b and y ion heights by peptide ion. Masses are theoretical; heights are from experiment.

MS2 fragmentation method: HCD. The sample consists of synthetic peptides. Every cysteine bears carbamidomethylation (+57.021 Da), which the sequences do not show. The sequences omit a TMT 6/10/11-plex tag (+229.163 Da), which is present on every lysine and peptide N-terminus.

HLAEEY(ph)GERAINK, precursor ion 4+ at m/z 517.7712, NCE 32
(184.118, 7.0) b1++
(240.660, 37.0) b2++
(276.179, 38.0) b3++
(340.700, 35.0) b4++
(367.229, 100.0) b1+
(376.276, 15.0) y1+
(405.221, 15.0) b5++
(415.774, 8.0) y5++
(463.564, 4.0) y9+++
(465.548, 3.0) b9+++
(480.313, 46.0) b2+
(489.227, 2.0) b10+++
(490.319, 31.0) y2+
(506.578, 7.0) y10+++
(508.806, 35.0) y7++
(526.736, 4.0) b6++
(530.257, 2.0) y11+++
(551.350, 32.0) b3+
(603.403, 4.0) y3+
(630.321, 68.0) y8++
(674.440, 4.0) y4+
(680.393, 11.0) b4+
(694.842, 55.0) y9++
(733.337, 3.0) b10++
(759.364, 43.0) y10++
(794.882, 25.0) y11++
(809.435, 3.0) b5+

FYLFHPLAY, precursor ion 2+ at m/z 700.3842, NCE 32
(182.081, 2.0) y1+
(253.118, 6.0) y2+
(366.202, 3.0) y3+
(377.239, 5.0) b1+
(463.255, 39.0) y4+
(469.260, 88.0) b5++
(517.787, 23.0) b6++
(540.302, 12.0) b2+
(574.329, 42.0) b7++
(600.314, 2.0) y5+
(609.847, 32.0) b8++
(653.386, 36.0) b3+
(800.454, 100.0) b4+
(937.513, 48.0) b5+

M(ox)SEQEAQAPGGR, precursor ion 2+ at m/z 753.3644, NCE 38
(175.119, 40.0) y1+
(289.162, 4.0) y3+
(377.206, 26.7) b1+
(386.215, 100.0) y4+
(457.252, 46.7) y5+
(585.310, 14.7) y6+
(593.280, 12.0) b3+
(656.347, 97.3) y7+
(785.390, 25.3) y8+
(850.381, 18.7) b5+
(913.449, 44.0) y9+
(921.419, 14.7) b6+
(1042.491, 50.7) y10+
(1049.477, 16.0) b7+
(1120.514, 13.3) b8+
(1129.523, 72.0) y11+

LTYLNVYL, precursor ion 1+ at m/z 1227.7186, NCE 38
(295.165, 3.0) y2+
(343.254, 68.0) b1+
(444.302, 100.0) b2+
(607.365, 92.0) b3+
(720.449, 59.0) b4+
(834.492, 82.0) b5+
(933.561, 10.0) b6+
(1096.624, 2.0) b7+

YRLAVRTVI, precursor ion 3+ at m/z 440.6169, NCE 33
(132.102, 64.3) y1+
(231.170, 14.3) y2+
(275.171, 100.0) b2++
(367.232, 21.4) b4++
(393.234, 21.4) b1+
(416.766, 28.6) b5++
(488.319, 21.4) y4+
(545.340, 14.3) b7++
(587.388, 50.0) y5+
(658.425, 57.1) y6+
(771.509, 35.7) y7+